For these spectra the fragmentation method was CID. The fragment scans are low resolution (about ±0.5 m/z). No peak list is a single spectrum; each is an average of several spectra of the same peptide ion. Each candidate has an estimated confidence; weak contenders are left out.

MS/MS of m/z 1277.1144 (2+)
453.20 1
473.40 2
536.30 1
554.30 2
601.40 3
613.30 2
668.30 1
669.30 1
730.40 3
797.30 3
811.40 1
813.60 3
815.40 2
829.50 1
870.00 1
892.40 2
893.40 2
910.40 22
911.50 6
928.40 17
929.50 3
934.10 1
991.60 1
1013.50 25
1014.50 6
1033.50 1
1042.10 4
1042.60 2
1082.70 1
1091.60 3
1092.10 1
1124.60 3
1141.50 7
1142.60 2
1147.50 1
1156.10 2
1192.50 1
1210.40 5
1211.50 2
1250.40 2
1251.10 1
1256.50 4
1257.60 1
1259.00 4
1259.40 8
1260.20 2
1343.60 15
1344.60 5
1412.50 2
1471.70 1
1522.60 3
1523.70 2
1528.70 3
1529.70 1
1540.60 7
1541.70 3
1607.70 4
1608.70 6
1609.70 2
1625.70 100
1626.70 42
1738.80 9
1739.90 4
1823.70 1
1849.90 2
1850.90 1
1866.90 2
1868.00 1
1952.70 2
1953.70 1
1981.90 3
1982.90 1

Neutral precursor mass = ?
The expression (m/z − 1.00728) × 2 evaluates to 2552.214 Da.

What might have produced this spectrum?
  ELEVTDQLPGQSDQPWEQALNR - very strong, 99%

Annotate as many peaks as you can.
601.40 -> y5; 730.40 -> y6; 1013.50 -> y8; 1141.50 -> y9; 1256.50 -> y10; 1343.60 -> y11; 1528.70 -> y13; 1625.70 -> y14; 813.60 -> y14++; 1738.80 -> y15; 1866.90 -> y16; 1981.90 -> y17; 1042.10 -> y18++; 1091.60 -> y19++; 1156.10 -> y20++; 815.40 -> b7; 928.40 -> b8; 1210.40 -> b11; 1412.50 -> b13; 1540.60 -> b14; 1124.60 -> y9-NH3; 1607.70 -> y14-H2O; 1608.70 -> y14-NH3; 1849.90 -> y16-NH3; 453.20 -> b4-H2O; 669.30 -> b6-H2O; 797.30 -> b7-H2O; 910.40 -> b8-H2O; 1192.50 -> b11-H2O; 1522.60 -> b14-H2O; 929.50 -> b8 13C; 1014.50 -> y8 13C; 1142.60 -> y9 13C; 1211.50 -> b11 13C; 1257.60 -> y10 13C; 1344.60 -> y11 13C; 1529.70 -> y13 13C; 1541.70 -> b14 13C; 1626.70 -> y14 13C; 1739.90 -> y15 13C; 1850.90 -> y16-NH3 13C; 1868.00 -> y16 13C; 1982.90 -> y17 13C

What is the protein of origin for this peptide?
Apolipoprotein E (Apoe, P02650), residues 21 to 42.

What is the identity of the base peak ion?
The m/z 1625.70 peak is y14, meaning the last 14 residues (PGQSDQPWEQALNR), charge 1+.